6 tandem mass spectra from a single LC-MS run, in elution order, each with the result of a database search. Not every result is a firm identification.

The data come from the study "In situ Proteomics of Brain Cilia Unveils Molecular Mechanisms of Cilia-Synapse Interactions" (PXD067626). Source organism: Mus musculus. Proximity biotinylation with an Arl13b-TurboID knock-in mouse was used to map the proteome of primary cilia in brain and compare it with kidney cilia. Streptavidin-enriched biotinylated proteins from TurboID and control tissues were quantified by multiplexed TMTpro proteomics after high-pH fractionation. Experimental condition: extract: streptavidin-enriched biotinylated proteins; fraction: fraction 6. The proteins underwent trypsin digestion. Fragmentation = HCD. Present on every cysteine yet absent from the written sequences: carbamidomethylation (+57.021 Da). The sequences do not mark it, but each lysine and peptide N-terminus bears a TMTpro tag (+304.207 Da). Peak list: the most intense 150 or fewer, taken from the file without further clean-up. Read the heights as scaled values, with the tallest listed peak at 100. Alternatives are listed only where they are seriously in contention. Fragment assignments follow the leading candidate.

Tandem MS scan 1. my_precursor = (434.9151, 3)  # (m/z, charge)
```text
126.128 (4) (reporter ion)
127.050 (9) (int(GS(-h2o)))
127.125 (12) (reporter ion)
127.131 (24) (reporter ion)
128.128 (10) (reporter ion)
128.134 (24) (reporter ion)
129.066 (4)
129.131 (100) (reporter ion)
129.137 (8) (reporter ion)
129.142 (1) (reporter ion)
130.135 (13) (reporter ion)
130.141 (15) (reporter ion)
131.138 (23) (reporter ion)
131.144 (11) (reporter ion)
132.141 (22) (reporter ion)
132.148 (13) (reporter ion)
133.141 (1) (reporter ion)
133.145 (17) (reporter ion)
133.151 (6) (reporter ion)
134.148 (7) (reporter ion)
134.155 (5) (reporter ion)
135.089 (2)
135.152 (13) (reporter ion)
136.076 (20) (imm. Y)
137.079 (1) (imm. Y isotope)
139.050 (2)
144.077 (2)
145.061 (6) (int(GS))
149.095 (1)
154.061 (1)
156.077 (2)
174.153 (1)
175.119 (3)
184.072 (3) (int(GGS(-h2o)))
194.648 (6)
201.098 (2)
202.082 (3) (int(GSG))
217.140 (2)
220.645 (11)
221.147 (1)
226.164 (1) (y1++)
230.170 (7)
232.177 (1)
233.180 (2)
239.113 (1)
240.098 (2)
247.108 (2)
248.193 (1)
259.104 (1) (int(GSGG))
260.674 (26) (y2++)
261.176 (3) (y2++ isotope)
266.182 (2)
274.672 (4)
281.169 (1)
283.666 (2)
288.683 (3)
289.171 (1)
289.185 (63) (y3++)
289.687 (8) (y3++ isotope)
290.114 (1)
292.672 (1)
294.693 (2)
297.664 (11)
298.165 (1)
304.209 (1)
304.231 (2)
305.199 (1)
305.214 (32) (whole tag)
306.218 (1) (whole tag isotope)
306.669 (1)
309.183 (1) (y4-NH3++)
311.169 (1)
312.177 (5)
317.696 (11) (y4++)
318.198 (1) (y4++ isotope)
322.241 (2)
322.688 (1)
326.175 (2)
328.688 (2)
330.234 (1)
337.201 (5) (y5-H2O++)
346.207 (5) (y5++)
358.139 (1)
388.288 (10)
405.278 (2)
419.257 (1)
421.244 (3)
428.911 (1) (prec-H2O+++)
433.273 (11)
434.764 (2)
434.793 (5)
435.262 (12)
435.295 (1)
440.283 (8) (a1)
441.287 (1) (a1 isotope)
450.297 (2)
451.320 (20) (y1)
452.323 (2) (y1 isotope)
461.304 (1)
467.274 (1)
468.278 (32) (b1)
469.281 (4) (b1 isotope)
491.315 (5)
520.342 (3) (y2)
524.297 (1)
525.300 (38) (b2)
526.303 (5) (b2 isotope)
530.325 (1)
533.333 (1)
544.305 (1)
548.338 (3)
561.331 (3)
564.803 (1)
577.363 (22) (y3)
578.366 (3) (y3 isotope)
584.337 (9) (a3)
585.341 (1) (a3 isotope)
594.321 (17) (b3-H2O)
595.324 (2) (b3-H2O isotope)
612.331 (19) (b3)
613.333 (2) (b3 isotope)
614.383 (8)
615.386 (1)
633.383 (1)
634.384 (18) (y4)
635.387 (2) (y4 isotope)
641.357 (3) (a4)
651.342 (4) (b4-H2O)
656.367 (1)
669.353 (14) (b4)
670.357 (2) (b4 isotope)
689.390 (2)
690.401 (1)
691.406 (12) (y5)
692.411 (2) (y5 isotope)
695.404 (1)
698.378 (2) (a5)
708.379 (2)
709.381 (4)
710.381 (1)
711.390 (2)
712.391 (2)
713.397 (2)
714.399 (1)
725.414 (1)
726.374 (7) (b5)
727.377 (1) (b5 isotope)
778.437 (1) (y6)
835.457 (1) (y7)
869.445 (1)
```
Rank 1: YGSGGGS(-h2o)K, probability 0.90
Precursor mass error: +0.7 ppm
Share of listed intensity explained: 79%
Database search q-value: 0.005
Order taken from the database: none

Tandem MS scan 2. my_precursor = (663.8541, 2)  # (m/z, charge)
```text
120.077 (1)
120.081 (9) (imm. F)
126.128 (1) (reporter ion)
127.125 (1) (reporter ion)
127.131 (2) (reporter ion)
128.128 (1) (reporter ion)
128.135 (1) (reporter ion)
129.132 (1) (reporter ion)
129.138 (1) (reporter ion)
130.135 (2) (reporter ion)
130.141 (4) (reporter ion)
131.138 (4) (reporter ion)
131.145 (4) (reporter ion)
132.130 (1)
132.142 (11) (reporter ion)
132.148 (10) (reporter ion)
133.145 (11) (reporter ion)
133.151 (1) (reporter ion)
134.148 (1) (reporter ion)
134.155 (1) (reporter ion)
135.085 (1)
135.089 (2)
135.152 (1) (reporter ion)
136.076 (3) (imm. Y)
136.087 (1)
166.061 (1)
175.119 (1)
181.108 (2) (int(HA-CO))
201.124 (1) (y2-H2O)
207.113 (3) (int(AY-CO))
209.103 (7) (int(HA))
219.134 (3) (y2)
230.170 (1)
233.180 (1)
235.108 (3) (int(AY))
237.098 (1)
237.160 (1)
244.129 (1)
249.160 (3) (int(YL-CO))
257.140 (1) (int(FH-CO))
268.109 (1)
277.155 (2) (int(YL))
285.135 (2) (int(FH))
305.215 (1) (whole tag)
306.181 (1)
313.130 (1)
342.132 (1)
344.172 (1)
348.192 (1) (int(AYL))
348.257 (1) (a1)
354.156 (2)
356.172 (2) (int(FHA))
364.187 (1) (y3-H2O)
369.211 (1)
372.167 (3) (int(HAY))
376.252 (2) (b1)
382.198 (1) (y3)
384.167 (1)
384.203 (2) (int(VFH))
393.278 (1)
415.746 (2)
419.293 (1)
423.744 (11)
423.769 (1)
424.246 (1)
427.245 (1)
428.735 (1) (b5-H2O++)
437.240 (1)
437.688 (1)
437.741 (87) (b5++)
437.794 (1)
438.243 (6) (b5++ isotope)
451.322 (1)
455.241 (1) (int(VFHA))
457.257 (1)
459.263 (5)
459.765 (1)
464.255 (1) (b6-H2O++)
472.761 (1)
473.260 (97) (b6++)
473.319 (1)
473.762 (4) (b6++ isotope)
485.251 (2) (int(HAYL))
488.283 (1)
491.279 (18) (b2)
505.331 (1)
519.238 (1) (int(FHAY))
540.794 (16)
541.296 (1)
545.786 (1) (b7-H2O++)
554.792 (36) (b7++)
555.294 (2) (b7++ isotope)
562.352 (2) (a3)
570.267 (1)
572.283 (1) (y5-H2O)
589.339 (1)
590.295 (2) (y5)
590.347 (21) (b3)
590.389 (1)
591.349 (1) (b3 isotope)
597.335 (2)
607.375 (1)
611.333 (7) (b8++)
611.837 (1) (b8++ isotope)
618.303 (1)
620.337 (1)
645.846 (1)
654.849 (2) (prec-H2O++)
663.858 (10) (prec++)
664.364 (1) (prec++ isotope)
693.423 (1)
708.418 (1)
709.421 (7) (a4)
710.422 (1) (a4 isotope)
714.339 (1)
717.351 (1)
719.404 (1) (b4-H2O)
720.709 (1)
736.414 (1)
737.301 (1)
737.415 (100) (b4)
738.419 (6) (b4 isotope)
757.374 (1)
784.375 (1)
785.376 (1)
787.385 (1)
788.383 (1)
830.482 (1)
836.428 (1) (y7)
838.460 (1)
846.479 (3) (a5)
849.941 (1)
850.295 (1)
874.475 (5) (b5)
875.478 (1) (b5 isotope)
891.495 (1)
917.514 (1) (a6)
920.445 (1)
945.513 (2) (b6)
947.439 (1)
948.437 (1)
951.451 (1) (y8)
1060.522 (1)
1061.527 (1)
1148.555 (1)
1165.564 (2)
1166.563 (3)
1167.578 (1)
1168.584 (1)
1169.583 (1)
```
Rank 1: ADVFHAYLS, probability 0.99
Precursor mass error: -0.3 ppm
Share of listed intensity explained: 86%
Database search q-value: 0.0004
Order taken from the database: none

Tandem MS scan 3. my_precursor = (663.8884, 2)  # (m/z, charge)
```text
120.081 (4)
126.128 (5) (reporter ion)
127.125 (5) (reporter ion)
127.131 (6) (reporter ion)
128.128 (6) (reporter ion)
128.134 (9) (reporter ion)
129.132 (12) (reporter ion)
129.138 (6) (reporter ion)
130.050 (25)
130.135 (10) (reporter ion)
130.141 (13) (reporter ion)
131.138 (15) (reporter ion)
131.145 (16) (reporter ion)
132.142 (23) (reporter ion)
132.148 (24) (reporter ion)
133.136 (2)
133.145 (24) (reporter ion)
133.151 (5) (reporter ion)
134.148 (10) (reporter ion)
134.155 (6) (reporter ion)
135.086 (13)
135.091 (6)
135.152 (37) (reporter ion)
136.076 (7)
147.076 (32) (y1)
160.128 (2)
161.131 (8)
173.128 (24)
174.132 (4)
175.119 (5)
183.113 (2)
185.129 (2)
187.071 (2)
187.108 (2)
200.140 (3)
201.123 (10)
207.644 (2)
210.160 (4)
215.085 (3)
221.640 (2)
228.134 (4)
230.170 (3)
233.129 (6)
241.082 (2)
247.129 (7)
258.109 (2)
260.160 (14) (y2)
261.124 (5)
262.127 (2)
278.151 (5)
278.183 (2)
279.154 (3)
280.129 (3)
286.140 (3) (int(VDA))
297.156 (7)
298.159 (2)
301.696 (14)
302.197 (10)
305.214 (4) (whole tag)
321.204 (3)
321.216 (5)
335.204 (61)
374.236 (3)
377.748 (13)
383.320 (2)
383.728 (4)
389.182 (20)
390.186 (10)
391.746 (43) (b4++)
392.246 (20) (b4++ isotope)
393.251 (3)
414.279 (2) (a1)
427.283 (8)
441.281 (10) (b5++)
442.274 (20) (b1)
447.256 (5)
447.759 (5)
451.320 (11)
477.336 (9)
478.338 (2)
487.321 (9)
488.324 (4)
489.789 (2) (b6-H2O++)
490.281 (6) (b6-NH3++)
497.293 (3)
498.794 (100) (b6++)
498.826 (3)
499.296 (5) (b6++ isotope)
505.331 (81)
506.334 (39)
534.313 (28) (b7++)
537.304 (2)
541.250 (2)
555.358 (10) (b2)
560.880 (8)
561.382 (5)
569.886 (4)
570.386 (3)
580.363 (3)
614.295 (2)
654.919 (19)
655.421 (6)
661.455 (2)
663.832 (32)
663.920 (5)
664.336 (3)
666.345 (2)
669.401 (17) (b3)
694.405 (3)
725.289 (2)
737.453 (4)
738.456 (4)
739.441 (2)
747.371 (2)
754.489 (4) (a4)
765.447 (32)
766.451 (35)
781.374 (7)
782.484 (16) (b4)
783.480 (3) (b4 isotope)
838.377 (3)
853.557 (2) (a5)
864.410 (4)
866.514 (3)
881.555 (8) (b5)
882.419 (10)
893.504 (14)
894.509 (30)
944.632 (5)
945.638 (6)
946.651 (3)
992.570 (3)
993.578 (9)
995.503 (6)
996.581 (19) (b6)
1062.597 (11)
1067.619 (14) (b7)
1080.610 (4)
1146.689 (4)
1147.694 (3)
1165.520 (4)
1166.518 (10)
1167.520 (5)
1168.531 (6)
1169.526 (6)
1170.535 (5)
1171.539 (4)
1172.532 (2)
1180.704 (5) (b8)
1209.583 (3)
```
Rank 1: HLNLVDALQ, probability 0.99
Precursor mass error: -0.4 ppm
Share of listed intensity explained: 42%
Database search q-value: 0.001
Order taken from the database: none

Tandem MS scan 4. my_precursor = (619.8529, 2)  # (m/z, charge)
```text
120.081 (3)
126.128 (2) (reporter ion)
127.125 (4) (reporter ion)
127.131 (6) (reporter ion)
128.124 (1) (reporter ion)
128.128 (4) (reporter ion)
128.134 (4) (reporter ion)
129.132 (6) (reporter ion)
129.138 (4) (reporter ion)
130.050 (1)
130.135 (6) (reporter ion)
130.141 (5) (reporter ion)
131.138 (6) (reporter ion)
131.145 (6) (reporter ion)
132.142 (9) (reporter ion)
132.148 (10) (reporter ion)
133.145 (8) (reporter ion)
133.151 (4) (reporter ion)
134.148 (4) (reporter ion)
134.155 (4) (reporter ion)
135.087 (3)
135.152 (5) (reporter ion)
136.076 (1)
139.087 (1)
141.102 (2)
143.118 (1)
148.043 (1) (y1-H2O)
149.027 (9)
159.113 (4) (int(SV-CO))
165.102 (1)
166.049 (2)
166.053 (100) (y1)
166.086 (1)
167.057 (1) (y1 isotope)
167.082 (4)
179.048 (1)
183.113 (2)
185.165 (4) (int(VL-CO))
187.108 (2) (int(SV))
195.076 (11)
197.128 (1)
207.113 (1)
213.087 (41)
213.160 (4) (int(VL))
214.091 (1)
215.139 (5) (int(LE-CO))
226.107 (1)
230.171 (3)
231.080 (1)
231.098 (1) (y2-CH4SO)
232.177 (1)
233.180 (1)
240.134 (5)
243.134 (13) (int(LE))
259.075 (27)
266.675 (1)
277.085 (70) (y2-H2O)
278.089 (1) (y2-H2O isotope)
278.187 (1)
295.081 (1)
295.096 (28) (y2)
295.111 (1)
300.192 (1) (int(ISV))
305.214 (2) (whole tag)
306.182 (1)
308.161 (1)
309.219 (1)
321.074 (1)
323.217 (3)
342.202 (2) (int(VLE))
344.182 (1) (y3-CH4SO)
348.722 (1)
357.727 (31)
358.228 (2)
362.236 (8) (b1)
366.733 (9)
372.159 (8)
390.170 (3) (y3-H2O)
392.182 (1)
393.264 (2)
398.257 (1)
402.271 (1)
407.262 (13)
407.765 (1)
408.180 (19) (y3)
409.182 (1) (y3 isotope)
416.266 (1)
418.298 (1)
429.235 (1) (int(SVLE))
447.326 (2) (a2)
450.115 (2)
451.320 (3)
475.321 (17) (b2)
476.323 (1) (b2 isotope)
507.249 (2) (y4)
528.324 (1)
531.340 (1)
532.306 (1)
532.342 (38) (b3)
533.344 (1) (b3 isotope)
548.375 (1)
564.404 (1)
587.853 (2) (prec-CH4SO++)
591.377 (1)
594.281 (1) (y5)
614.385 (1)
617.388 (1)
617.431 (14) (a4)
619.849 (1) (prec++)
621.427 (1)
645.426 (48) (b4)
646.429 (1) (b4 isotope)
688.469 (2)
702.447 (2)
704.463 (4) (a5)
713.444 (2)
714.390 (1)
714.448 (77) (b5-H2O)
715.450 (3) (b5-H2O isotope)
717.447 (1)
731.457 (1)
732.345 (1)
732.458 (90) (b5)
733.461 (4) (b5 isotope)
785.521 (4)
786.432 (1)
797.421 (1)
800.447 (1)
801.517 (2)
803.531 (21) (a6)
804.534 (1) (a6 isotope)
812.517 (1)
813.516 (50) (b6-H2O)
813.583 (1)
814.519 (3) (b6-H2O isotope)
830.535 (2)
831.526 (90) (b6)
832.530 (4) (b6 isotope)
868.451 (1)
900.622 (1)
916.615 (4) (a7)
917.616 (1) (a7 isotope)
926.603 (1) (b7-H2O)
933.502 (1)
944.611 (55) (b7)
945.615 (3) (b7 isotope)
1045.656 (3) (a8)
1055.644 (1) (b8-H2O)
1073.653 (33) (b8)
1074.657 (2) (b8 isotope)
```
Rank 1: GLGISVLEM(ox), probability 0.99
Precursor mass error: -0.0 ppm
Share of listed intensity explained: 80%
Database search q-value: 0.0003
Order taken from the database: none

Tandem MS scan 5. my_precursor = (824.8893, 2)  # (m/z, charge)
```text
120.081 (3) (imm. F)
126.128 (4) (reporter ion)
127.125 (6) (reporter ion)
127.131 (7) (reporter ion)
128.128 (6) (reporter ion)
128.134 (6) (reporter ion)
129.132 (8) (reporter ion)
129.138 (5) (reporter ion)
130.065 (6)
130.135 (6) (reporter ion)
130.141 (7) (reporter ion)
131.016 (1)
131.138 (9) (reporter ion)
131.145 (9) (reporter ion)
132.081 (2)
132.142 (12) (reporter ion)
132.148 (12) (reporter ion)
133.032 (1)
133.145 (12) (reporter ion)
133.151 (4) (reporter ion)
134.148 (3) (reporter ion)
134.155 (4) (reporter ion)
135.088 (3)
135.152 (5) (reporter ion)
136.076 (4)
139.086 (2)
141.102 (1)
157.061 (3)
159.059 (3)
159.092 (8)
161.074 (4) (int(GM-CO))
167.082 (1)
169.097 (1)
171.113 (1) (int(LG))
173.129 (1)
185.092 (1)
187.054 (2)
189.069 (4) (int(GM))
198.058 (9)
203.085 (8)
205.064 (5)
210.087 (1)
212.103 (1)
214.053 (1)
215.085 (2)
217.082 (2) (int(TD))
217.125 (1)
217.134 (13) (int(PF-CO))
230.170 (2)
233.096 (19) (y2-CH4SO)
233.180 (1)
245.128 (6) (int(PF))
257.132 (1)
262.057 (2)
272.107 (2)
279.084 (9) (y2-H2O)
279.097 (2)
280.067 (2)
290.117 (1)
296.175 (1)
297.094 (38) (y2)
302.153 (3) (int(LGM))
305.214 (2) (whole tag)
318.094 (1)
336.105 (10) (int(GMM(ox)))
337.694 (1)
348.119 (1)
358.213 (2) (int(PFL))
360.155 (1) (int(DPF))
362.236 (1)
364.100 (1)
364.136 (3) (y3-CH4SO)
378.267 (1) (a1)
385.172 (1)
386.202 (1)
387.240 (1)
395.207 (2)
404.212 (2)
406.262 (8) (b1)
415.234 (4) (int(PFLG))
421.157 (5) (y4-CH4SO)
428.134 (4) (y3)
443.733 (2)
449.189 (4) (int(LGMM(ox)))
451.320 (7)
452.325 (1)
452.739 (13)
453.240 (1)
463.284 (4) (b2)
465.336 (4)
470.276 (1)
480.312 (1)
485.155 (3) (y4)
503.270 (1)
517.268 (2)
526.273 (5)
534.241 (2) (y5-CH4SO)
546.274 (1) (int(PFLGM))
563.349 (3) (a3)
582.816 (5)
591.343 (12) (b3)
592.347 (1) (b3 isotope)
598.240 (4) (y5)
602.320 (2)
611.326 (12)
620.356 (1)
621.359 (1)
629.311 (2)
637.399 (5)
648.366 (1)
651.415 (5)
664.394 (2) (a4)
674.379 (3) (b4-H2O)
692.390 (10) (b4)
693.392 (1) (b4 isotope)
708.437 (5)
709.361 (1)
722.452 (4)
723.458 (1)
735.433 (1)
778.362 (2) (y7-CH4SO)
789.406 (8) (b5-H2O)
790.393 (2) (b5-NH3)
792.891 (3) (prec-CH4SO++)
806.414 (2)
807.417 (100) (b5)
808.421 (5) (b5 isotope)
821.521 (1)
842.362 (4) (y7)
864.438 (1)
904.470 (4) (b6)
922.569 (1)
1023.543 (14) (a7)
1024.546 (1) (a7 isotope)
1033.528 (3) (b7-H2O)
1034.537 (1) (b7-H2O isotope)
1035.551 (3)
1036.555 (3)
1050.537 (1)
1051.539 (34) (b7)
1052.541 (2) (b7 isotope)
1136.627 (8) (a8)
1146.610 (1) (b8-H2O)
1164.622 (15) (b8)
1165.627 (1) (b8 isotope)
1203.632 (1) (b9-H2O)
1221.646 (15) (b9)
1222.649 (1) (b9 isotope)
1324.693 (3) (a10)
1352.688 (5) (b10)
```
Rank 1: TGQTDPFLGMM(ox)M, probability 0.75; alternatively TGQTDPFLGMMM(ox), probability 0.20
The fragments leave the site open.

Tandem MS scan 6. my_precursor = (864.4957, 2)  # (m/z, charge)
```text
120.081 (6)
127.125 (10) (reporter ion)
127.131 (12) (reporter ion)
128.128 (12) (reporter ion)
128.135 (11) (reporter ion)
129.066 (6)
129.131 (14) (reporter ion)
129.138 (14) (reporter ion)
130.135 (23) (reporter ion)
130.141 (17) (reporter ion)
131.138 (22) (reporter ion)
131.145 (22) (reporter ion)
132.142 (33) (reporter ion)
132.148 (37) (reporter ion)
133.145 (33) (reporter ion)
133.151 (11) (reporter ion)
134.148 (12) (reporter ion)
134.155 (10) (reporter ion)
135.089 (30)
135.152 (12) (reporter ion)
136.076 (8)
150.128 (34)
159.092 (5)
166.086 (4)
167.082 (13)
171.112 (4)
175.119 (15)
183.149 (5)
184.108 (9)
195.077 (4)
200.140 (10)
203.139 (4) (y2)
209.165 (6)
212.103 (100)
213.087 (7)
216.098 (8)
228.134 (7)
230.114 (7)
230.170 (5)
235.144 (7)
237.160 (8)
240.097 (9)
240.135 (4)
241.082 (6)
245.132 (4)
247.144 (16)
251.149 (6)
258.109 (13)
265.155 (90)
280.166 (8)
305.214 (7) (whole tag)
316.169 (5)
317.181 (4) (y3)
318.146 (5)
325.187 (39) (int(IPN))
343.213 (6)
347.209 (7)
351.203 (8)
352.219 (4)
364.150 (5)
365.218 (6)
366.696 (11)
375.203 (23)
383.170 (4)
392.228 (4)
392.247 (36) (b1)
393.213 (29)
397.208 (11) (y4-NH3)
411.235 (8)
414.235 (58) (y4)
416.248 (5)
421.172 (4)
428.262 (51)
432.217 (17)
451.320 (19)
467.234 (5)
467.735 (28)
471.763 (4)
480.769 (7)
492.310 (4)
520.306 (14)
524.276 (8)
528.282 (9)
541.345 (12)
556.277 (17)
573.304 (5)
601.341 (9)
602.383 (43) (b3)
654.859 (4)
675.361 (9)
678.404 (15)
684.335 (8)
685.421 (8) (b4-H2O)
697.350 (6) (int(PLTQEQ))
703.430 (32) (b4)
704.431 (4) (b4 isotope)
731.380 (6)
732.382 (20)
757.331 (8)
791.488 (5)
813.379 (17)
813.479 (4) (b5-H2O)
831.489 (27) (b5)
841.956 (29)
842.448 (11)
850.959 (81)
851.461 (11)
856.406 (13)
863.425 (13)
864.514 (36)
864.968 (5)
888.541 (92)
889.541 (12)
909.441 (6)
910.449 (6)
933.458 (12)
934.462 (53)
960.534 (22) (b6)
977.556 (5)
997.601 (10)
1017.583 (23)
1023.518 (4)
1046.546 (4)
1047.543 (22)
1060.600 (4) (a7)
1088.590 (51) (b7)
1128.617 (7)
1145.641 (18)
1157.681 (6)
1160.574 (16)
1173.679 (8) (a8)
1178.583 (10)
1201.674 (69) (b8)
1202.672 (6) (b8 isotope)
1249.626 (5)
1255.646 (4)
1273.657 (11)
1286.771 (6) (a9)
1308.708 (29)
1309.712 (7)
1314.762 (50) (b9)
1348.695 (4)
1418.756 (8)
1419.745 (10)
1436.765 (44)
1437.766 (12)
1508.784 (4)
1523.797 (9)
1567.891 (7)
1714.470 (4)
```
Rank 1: SPLTQEQLIPNLA, probability 0.99
Precursor mass error: -1.2 ppm
Share of listed intensity explained: 34%
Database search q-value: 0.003
Order taken from the database: P2-L3, L12-A13